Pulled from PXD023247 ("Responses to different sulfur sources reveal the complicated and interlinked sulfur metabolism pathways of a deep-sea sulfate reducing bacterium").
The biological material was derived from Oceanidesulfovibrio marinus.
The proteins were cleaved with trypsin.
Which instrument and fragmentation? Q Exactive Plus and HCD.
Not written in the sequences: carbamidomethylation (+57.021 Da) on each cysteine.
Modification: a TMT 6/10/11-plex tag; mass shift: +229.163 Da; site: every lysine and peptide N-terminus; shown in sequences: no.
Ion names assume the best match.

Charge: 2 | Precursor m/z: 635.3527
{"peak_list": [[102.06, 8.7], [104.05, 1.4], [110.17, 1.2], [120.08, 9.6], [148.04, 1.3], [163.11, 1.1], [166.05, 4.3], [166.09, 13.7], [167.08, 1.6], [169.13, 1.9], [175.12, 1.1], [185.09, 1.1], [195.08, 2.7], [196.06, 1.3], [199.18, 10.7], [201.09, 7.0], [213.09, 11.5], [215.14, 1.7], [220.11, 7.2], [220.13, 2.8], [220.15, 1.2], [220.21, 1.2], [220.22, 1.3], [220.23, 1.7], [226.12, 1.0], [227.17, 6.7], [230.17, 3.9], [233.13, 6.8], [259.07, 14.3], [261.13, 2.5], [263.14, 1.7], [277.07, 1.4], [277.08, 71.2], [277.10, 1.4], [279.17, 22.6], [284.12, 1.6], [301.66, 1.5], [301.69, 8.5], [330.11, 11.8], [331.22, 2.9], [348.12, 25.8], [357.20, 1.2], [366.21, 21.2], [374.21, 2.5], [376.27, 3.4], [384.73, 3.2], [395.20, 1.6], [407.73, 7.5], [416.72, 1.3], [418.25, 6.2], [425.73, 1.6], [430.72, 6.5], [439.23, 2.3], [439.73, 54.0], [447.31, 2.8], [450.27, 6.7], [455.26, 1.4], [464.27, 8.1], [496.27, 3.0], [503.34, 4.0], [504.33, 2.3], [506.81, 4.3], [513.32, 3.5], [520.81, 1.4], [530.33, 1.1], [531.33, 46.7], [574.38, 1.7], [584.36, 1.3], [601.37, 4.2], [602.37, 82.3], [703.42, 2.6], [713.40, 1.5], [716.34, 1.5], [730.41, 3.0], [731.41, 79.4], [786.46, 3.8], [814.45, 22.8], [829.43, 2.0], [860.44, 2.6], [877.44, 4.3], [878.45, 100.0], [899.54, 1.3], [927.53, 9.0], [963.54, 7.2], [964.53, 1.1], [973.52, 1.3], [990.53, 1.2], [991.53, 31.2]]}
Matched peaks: 166.09 is y1; 279.17 is y2; 331.22 is b1; 418.25 is b2; 531.33 is b3; 602.37 is b4; 731.41 is b5; 878.45 is b6; 991.53 is b7; 513.32 is b3-H2O; 584.36 is b4-H2O; 713.40 is b5-H2O; 814.45 is b6-CH4SO; 860.44 is b6-H2O; 927.53 is b7-CH4SO; 973.52 is b7-H2O; 503.34 is a3; 574.38 is a4; 703.42 is a5; 963.54 is a7; 199.18 is int. LL-CO; 201.09 is int. AE; 227.17 is int. LL; 233.13 is int. M(ox)L-CO; 259.07 is int. EM(ox)-H2O; 261.13 is int. M(ox)L; 277.08 is int. EM(ox); 330.11 is int. AEM(ox)-H2O; 348.12 is int. AEM(ox); 374.21 is int. M(ox)LL; 102.06 is imm(E); 104.05 is imm(M); 120.08 is imm(F); 230.17 is intact tag
ID: TSLAEM(ox)LLF
Certainty: 99%
Modified residues: oxidation on M6; Matched intensity: 74%; Bonds covered: 8 of 8; Protein's organism: Oceanidesulfovibrio marinus; Residues the ladder does not order: none